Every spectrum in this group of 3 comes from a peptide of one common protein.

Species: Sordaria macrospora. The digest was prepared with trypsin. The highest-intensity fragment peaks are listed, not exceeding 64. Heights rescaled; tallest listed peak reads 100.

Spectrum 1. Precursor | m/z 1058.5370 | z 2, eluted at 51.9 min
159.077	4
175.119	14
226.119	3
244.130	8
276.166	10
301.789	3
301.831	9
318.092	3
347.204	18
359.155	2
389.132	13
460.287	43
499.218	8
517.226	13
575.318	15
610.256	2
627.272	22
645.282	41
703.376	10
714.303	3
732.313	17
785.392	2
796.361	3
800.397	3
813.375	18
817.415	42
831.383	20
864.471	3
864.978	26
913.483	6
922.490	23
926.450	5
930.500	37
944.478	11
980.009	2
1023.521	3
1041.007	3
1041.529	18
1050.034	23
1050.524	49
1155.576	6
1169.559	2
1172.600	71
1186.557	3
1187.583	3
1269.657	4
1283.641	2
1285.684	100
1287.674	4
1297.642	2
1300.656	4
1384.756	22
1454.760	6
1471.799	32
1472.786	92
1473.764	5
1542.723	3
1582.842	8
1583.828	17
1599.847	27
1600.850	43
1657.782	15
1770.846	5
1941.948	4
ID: ASDDKQSVLNQLNQDLATR (99%)
Ions assigned: 175.119 = y1, 276.166 = y2, 347.204 = y3, 460.287 = y4, 575.318 = y5, 703.376 = y6, 817.415 = y7, 930.500 = y8, 1172.600 = y10, 1285.684 = y11, 1384.756 = y12, 1471.799 = y13, 1599.847 = y14, 864.471 = y15^2+, 159.077 = b2, 389.132 = b4, 517.226 = b5, 645.282 = b6, 732.313 = b7, 831.383 = b8, 944.478 = b9, 1186.557 = b11, 1941.948 = b18, 800.397 = y7-NH3, 913.483 = y8-NH3, 1041.529 = y9-NH3, 1155.576 = y10-NH3, 1454.760 = y13-NH3, 499.218 = b5-H2O, 627.272 = b6-H2O, 714.303 = b7-H2O, 813.375 = b8-H2O, 926.450 = b9-H2O, 244.130 = internal-DK, 318.092 = internal-SDD, 359.155 = internal-DDK, 1600.850 = y14 isotope

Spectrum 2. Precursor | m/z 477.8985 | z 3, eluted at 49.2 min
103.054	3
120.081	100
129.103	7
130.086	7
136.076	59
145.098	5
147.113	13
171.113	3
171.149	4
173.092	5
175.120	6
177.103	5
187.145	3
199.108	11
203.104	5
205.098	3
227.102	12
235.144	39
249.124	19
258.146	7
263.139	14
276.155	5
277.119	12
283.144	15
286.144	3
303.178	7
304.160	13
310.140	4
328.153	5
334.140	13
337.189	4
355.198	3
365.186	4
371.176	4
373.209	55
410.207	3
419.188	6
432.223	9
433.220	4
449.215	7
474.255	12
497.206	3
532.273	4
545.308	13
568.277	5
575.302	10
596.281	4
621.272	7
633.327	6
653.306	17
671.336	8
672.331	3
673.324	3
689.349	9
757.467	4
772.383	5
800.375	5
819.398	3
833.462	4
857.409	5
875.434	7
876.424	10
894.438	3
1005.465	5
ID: VYFEGFNTTPEK (99%)
Ions assigned: 147.113 = y1, 276.155 = y2, 373.209 = y3, 474.255 = y4, 575.302 = y5, 689.349 = y6, 263.139 = b2, 410.207 = b3, 596.281 = b5, 129.103 = y1-H2O, 130.086 = y1-NH3, 258.146 = y2-H2O, 355.198 = y3-H2O, 671.336 = y6-H2O, 672.331 = y6-NH3, 819.398 = y7-NH3, 875.434 = y8-H2O, 1005.465 = y9-NH3, 235.144 = a2, 568.277 = a5, 171.113 = internal-TP-CO, 177.103 = internal-GF-CO, 199.108 = internal-TP, 203.104 = internal-TT, 205.098 = internal-GF, 227.102 = internal-PE, 249.124 = internal-FE-CO, 277.119 = internal-FE, 310.140 = internal-TPE-H2O, 328.153 = internal-TPE, 334.140 = internal-FEG, 497.206 = internal-YFEG, 120.081 = imm. F, 136.076 = imm. Y

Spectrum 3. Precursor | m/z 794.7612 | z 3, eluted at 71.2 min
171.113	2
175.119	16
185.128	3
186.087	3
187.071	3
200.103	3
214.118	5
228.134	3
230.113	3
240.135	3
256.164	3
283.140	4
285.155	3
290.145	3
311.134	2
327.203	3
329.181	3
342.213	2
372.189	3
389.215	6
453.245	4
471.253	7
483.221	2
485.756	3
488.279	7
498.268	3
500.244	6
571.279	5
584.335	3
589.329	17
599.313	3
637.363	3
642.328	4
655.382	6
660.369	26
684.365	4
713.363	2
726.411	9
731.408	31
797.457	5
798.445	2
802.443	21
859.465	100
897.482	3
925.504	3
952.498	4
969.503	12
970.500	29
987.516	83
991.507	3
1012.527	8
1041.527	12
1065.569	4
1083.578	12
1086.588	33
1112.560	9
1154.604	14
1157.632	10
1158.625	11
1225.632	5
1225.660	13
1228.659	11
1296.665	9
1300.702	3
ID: EKAAALAAAQSAAAAVQGAAATVVDR (99%)
Ions assigned: 175.119 = y1, 290.145 = y2, 389.215 = y3, 488.279 = y4, 589.329 = y5, 660.369 = y6, 731.408 = y7, 802.443 = y8, 859.465 = y9, 987.516 = y10, 1086.588 = y11, 1157.632 = y12, 1228.659 = y13, 329.181 = b3, 471.253 = b5, 584.335 = b6, 655.382 = b7, 726.411 = b8, 797.457 = b9, 925.504 = b10, 1012.527 = b11, 1083.578 = b12, 1154.604 = b13, 1225.660 = b14, 1296.665 = b15, 897.482 = b21^2+, 372.189 = y3-NH3, 969.503 = y10-H2O, 970.500 = y10-NH3, 485.756 = y10-NH3^2+, 240.135 = b2-H2O, 453.245 = b5-H2O, 637.363 = b7-H2O, 498.268 = b11-NH3^2+, 1065.569 = b12-H2O, 171.113 = internal-AV, 185.128 = internal-AL, 186.087 = internal-QG, 200.103 = internal-AQ, 214.118 = internal-AAA, 228.134 = internal-VQ, 230.113 = internal-SAA, 256.164 = internal-AAL, 285.155 = internal-VQG, 327.203 = internal-AAAL, 342.213 = internal-KAAA

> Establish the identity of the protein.
tRNA-binding domain-containing protein (SMACR_01042, A0A8S8ZTN3).

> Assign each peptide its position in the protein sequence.
ASDDKQSVLNQLNQDLATR (29-47), EKAAALAAAQSAAAAVQGAAATVVDR (134-159), VYFEGFNTTPEK (340-351).

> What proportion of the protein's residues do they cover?
Coverage = 57/416 residues = 14%.